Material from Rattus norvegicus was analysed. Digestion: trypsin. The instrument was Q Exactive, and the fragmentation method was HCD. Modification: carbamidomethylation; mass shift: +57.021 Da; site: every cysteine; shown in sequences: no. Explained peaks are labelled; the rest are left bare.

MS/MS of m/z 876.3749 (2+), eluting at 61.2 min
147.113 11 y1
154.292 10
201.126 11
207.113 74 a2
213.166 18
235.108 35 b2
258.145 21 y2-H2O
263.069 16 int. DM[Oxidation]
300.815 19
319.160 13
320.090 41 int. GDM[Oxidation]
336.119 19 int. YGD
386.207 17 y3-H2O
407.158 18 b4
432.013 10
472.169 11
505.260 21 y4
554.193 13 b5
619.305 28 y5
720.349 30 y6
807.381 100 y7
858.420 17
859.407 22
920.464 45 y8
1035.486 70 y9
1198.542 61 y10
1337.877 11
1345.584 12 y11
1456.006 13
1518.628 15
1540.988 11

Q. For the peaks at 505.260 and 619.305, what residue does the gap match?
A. Taking the difference yields 114.045, in agreement with asparagine (N), residue mass 114.043.

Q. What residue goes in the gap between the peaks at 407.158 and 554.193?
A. The residue matching the gap of 147.035 is methionine (M) with oxidation, residue mass 147.035.

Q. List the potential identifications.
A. AYGDM[Oxidation]YDLSTNTQEK
Certainty: very strong